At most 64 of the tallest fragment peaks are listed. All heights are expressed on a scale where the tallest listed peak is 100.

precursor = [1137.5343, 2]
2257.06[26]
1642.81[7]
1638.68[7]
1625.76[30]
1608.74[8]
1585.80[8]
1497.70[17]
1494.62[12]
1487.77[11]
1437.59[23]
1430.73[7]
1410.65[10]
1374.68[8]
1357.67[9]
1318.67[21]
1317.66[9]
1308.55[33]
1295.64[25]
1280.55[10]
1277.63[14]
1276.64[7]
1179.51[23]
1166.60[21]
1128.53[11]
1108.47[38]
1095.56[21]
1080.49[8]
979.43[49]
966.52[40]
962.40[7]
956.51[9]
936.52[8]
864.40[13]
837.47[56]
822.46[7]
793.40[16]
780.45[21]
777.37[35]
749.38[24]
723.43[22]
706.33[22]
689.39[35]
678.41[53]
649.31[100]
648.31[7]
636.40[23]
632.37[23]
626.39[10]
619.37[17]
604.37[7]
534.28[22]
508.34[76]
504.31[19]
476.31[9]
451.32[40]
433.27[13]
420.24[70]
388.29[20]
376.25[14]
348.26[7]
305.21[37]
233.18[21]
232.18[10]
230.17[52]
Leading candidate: [TMTpro]-DNDGASDEAEEGGSQGK[TMTpro] 99%
PTMs: a TMTpro tag on the N-terminus and a TMTpro tag on K17; Molecular formula: C78[13C]14H146N22[15N]4O40; Cleavages seen: 16 of 16; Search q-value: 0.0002; Species: Mus musculus; Neutral mass: 2273.054 Da; Order not shown by the fragments: none
Fragment matches:
  305.21 cleaved tag
  420.24 b1
  451.32 y1
  508.34 y2
  534.28 b2
  619.37 y3-NH3
  636.40 y3
  649.31 b3
  706.33 b4
  723.43 y4
  749.38 a5
  777.37 b5
  780.45 y5
  837.47 y6
  864.40 b6
  962.40 b7-NH3
  966.52 y7
  979.43 b7
  1095.56 y8
  1108.47 b8
  1128.53 parent-H2O++
  1166.60 y9
  1179.51 b9
  1277.63 y10-H2O
  1280.55 a10
  1295.64 y10
  1308.55 b10
  1437.59 b11
  1494.62 b12
  1497.70 y12
  1608.74 y14-NH3
  1625.76 y14

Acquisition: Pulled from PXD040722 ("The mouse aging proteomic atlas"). The sample material stems from Mus musculus. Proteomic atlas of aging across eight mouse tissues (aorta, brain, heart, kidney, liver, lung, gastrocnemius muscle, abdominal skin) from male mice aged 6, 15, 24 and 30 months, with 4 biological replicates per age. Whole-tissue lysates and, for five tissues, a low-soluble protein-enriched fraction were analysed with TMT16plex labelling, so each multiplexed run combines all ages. The sample was digested using trypsin. The experiment used Orbitrap Fusion Lumos as its mass spectrometer.